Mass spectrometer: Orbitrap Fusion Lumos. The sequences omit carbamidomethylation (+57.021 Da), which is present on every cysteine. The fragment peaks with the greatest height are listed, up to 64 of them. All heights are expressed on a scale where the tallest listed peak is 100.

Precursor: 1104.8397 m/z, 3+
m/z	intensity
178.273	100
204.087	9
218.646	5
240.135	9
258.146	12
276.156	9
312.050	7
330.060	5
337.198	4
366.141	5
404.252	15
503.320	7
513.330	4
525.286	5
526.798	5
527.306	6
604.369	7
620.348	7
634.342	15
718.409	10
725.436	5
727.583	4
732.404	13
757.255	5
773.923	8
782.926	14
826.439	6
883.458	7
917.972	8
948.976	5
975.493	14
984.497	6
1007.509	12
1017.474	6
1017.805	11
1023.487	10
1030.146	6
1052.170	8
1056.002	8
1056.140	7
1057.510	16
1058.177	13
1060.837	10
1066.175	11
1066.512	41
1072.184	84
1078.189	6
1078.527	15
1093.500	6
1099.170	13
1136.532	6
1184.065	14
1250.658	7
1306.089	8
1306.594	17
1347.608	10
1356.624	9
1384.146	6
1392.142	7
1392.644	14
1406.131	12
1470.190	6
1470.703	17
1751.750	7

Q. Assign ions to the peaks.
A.
- y2, 276.16
- y3, 404.25
- y4, 503.32
- y5, 604.37
- y9, 1136.53
- b6, 725.44
- b9^2, 526.80
- b11^2, 634.34
- b13^2, 732.40
- b14^2, 782.93
- b15^2, 826.44
- b16^2, 883.46
- y2-H2O, 258.15
- y15-H3PO4, 1751.75
- b11-NH3, 1250.66
- b14-H2O^2, 773.92
- b17-H3PO4^2, 917.97
- b18-H3PO4^2, 975.49
- b23-H3PO4^2, 1306.09
- b24-H3PO4^2, 1356.62
- b25-H3PO4^2, 1406.13
- b26-H3PO4^2, 1470.19
- precursor-H3PO4^3, 1072.18
- precursor-NH3^3, 1099.17
- b9^2+i, 527.31
- b23-H3PO4^2+i, 1306.59
- b26-H3PO4^2+i, 1470.70

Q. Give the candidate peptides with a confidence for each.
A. TTPLRRPTETNPVTSNS(+79.97)DEECNETVKEK
Chance of being right: 0.95
Also possible: -

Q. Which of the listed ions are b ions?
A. b6, b9, b11, b13, b14, b15 and b16.

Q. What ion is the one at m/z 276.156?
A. m/z: 276.156 | Ion: y2 | Description: the last 2 residues (EK), charge 1+